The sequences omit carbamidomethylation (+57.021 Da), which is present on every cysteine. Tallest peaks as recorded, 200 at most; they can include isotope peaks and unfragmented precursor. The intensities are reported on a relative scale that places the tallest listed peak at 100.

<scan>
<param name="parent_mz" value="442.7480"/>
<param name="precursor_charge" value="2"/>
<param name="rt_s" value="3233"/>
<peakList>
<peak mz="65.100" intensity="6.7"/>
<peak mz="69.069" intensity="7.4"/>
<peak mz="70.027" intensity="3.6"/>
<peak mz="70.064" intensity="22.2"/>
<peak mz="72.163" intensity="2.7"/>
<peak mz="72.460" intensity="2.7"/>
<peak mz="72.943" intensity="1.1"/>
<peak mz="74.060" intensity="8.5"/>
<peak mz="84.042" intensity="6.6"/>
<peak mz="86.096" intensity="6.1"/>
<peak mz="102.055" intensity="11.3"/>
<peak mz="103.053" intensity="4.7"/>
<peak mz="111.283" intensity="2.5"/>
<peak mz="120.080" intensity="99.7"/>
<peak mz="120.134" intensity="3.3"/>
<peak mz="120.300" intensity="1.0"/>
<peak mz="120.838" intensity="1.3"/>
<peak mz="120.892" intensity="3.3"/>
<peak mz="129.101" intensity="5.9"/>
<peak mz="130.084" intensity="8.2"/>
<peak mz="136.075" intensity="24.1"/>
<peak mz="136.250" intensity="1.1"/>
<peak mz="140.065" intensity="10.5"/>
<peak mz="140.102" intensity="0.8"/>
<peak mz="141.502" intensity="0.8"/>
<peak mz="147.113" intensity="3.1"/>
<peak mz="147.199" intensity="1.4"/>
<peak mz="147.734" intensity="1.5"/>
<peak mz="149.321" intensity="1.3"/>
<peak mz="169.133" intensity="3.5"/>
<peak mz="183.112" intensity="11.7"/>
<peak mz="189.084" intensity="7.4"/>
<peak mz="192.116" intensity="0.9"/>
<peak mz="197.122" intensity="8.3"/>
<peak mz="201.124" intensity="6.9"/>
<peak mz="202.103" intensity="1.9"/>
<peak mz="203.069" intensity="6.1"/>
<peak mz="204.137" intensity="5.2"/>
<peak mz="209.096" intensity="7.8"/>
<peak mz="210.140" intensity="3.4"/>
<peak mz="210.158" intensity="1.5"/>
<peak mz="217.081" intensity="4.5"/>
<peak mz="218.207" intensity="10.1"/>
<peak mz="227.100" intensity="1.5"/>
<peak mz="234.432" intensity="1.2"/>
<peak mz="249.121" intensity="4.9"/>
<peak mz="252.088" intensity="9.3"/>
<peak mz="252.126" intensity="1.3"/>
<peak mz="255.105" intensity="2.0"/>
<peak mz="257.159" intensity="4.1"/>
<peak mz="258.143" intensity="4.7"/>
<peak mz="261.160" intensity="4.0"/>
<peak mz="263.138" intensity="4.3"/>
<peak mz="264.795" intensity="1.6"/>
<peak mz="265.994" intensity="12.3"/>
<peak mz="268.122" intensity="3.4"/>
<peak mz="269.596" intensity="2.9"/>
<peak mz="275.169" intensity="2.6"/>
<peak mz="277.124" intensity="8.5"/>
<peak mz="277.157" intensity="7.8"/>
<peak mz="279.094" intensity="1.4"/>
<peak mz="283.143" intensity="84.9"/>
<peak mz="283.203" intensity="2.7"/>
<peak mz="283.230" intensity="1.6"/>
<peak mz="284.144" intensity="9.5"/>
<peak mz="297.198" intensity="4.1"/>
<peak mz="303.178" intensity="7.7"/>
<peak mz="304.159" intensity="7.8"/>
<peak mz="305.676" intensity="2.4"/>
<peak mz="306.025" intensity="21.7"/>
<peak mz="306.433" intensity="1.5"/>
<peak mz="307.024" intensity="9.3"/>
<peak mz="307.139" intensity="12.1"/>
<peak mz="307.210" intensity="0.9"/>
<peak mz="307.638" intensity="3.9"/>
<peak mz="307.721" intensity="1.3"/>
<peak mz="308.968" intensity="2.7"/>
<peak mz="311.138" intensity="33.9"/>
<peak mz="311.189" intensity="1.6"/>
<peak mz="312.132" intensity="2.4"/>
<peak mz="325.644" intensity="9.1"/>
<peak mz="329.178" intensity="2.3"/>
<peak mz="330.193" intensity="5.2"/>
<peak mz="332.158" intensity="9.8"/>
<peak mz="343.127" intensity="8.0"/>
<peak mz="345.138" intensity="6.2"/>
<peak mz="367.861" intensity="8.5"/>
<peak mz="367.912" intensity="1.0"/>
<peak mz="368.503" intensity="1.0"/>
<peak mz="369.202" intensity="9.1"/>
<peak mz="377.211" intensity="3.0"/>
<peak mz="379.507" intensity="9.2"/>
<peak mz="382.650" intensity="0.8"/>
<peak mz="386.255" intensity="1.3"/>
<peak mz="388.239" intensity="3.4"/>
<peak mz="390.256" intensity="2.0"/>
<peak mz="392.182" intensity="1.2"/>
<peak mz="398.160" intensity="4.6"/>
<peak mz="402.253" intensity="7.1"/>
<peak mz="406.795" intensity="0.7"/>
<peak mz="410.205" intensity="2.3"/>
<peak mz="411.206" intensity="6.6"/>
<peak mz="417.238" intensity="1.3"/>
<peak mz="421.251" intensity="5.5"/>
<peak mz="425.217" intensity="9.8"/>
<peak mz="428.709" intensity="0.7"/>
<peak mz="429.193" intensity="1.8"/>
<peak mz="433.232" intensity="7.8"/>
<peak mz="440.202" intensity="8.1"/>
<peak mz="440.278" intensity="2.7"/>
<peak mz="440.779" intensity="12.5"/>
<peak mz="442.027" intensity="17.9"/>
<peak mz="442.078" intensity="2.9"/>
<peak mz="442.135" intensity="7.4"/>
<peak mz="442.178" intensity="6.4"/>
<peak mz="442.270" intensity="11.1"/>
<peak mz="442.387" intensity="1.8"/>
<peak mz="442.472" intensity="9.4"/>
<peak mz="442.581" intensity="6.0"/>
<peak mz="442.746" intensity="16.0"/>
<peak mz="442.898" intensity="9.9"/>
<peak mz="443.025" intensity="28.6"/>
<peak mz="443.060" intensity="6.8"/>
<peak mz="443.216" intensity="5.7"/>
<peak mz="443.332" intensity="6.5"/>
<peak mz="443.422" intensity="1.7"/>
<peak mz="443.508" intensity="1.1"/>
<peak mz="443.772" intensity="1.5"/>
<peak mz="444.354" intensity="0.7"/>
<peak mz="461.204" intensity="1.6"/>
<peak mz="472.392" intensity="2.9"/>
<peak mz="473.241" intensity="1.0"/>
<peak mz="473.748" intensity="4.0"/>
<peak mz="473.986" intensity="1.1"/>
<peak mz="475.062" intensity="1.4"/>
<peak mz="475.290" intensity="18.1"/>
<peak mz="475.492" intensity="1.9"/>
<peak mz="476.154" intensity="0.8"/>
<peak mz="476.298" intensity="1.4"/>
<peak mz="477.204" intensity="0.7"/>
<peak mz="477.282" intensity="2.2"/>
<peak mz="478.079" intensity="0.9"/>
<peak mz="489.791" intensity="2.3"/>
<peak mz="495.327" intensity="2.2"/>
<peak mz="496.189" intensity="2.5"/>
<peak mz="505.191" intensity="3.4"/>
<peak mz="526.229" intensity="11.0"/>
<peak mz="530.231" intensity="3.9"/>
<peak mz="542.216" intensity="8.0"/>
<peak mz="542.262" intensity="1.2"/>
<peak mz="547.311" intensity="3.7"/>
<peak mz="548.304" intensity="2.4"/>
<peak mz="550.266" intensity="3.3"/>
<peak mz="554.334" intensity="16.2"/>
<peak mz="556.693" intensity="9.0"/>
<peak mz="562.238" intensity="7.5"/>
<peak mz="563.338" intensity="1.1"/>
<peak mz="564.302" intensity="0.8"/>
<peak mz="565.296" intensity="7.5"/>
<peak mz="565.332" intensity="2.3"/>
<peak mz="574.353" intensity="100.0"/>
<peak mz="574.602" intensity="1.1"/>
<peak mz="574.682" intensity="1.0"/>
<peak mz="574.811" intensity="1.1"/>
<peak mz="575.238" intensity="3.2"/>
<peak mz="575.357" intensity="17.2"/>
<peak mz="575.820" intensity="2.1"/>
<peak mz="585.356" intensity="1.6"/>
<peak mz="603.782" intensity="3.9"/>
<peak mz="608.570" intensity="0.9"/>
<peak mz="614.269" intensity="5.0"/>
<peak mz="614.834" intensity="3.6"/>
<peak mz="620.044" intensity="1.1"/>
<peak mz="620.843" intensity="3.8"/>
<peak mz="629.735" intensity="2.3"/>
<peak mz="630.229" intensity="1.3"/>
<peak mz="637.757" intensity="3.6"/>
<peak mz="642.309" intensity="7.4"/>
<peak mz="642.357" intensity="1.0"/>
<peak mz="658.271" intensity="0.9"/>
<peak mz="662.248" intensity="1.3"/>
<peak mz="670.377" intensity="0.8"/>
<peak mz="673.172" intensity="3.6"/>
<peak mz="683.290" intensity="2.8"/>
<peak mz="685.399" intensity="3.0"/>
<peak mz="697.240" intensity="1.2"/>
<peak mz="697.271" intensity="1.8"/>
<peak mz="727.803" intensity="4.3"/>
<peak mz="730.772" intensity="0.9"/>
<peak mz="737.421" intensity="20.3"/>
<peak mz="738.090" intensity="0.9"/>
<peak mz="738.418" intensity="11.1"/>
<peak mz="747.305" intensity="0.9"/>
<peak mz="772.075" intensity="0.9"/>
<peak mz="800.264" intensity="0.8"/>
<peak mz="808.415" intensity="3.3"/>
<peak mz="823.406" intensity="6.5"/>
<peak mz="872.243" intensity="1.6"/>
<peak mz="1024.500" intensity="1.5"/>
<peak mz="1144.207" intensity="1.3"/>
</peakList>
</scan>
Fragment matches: y1 +K 147.113, y3 +GA 275.169, y5 +SL 475.290, y6 +V 574.353, y7 +Y 737.421, b2 +FY 311.138, b3 +V 410.205, y1-H2O 129.101, y1-NH3 130.084, y2-NH3 201.124, y3-H2O 257.159, y3-NH3 258.143, a2 283.143, p++ 442.746, YV internal 263.138, Imm-L/I 86.096, Imm-F 120.080, Imm-Y 136.075, a2 13C 284.144, y7 13C 738.418
Sequences that fit:
1. FYVSLGAK | confident
Molecular formula: C43H65N9O11; Matched intensity: 37%; Source protein: Bifunctional malic enzyme oxidoreductase/phosphotransacetylase (mdh, I3R7B9); Location: 203-210; Measured neutral mass: 883.481 Da; Residues the ladder does not order: S4-L5, G6-A7

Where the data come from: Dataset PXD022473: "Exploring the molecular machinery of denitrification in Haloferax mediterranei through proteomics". organism=Haloferax mediterranei ATCC 33500. Sample conditions: strain: R-4 (ATCC 33500); material: membrane fraction (detergent micelles); genotype: wild type; treatment: anaerobic with 50 mM nitrate (denitrifying); time: 6 days anaerobic incubation; medium: 20% salt water with 0.5% yeast extract; extract: Triton X-100 solubilised membrane proteins; method: reversed-phase peptide LC, positive ESI QTOF, Auto MS/MS. Enzymatic digestion was performed using trypsin. The experiment used CID for fragmentation.